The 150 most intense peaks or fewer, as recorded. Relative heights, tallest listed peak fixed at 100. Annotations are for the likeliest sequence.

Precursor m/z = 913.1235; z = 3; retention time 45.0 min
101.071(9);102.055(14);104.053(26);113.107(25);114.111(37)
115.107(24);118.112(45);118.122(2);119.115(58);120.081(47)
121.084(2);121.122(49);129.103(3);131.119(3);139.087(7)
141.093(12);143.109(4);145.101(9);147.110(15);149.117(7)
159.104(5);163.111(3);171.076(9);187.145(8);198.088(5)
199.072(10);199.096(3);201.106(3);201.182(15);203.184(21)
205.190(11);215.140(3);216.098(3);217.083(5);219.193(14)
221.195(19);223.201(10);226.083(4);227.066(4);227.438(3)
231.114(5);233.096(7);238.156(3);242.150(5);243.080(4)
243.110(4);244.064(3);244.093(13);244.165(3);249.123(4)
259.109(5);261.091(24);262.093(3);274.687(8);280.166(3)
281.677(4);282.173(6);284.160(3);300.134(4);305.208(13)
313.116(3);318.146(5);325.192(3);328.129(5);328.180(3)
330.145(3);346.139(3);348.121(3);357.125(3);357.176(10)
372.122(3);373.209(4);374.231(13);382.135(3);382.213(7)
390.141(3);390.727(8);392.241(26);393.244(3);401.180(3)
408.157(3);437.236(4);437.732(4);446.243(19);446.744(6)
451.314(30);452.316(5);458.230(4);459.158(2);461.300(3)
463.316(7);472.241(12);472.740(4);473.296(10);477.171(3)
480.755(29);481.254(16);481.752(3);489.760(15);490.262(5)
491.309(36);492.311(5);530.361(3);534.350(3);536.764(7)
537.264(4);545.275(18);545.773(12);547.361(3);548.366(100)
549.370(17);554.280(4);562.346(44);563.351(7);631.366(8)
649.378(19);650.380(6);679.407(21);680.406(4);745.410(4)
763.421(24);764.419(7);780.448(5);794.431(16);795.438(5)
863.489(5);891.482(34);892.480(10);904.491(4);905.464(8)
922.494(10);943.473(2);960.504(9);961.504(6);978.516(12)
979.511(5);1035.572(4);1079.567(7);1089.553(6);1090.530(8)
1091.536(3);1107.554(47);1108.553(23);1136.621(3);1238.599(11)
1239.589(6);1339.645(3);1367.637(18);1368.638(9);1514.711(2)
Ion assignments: y1 +K[+304.2054] at 451.314, y2 +P at 548.366, y2++ at 274.687, y3 +M at 679.407, y4 +D at 794.431, y5 +Q at 922.494, y6 +L at 1035.572, y7 +T at 1136.621, b1 +[+304.2054]-S at 392.241, b2 +V at 491.309, b3 +A at 562.346, b4 +S at 649.378, b5 +N at 763.421, b6 +Q at 891.482, b7 +S at 978.516, b8 +E at 1107.554, b9 +M at 1238.599, b10 +E at 1367.637, b11 +F at 1514.711, y5-H2O at 904.491, y5-NH3 at 905.464, b2-H2O at 473.296, b4-H2O at 631.366, b5-H2O at 745.410, b7-H2O at 960.504, b8-H2O at 1089.553, b8-NH3 at 1090.530, a2 at 463.316, a3 at 534.350, a6 at 863.489, a10 at 1339.645, internal QS at 216.098, internal EM-CO at 233.096, internal LQ at 242.150, internal EM-H2O at 243.080, internal QD at 244.093, internal EM at 261.091, internal SEM at 348.121, internal LQD at 357.176, internal MEF at 408.157, Q immonium at 101.071, E immonium at 102.055, M immonium at 104.053, intact tag at 305.208, tag reporter at 113.107, tag reporter at 114.111, tag reporter at 115.107, tag reporter at 118.112, tag reporter at 118.122, tag reporter at 119.115, tag reporter at 121.122, internal EM M+1 at 262.093, b1 M+1 at 393.244, y1 M+1 at 452.316, b2 M+1 at 492.311, y2 M+1 at 549.370, b3 M+1 at 563.351, b4 M+1 at 650.380, y3 M+1 at 680.406, b5 M+1 at 764.419, y4 M+1 at 795.438, b6 M+1 at 892.480, b7-H2O M+1 at 961.504, b7 M+1 at 979.511, b8-NH3 M+1 at 1091.536, b8 M+1 at 1108.553, b10 M+1 at 1368.638
ID: [+304.2054]-SVASNQSEMEFSTLQDMPK[+304.2054]
Confidence in the match: very strong
Runners-up: none
Molecular formula: C102[13C]14H189N29[15N]2O40S2; Calculated monoisotopic mass: 2736.3560 Da; Precursor error: -2.7 ppm; Matched intensity: 64%; Bonds covered: 18 of 18; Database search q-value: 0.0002; Order not shown by the fragments: none

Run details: Sample species: Capra hircus. The sample: strain: Anhui white goat; material: ovary; itraq mix: prepubertal and pubertal ovaries. Proteolysis was carried out with trypsin. Acquisition instrument: Q Exactive HF.